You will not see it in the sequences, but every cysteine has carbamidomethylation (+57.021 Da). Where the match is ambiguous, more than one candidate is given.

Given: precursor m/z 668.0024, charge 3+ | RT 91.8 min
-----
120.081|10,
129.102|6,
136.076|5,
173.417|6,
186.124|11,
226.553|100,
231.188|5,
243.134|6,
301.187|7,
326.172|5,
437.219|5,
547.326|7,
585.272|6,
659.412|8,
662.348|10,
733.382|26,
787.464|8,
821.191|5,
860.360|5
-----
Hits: {"EGIHFLTENDIADVFGPK": "probable"}
Formula: C91H136N22O29; Explained intensity: 29%; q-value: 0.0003; Stretches of unproven order: E1-H4, F5-I11, V14-F15, G16-K18
Peak identities: y3 = 301.187, y5 = 547.326, y6 = 662.348, y7 = 733.382, b4 = 437.219, y1-H2O = 129.102, immonium F = 120.081

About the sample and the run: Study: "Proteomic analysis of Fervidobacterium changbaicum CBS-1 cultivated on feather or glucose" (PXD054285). In terms of species, the sample is from Fervidobacterium changbaicum. Bead-beating protein extraction, short SDS-PAGE migration, single band excision, cysteine alkylation, trypsin digestion; Exploris 480 data-dependent acquisition, label-free spectral counting. Recorded for this sample: strain: CBS-1; genome: CP026721. Protein digestion was performed with trypsin. Tandem mass spectra were obtained on Orbitrap Exploris 480.